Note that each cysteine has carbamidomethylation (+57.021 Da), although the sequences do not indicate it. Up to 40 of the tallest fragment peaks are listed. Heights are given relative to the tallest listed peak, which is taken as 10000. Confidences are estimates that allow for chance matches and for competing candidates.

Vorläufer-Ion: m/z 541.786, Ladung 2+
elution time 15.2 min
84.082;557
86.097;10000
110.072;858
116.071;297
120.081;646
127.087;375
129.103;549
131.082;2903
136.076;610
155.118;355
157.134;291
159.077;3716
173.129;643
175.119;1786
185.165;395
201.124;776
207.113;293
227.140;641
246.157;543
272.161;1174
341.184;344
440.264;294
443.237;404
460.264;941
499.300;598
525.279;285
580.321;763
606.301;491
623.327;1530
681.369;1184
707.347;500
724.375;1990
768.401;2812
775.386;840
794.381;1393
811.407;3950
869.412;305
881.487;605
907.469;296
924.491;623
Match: SALSTYNK(carb)R (0.90)
Modified residues: carbamylation on K8; Elemental formula: C45H75N15O16; Monoisotopic mass: 1081.5516 Da; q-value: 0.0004; Source protein: Putative Outer membrane efflux protein (NITINOP_3265, A0A0S4KXZ3); Neutral mass: 1081.557 Da
Ions assigned:
- y1+, 175.119
- y3+, 460.264
- y4+, 623.327
- y5+, 724.375
- y6+, 811.407
- y7+, 924.491
- b2+, 159.077
- b3+, 272.161
- y3-NH3+, 443.237
- y4-NH3+, 606.301
- y5-NH3+, 707.347
- y6-NH3+, 794.381
- y7-NH3+, 907.469
- b4-H2O+, 341.184
- a2+, 131.082
- internal LS-CO, 173.129
- internal LS, 201.124
- Imm-L/I, 86.097
- Imm-Y, 136.076

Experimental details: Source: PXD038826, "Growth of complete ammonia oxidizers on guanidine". Organism: Candidatus Nitrospira inopinata. Proteolysis: trypsin. Mass spectrometer Q Exactive HF, fragmentation HCD.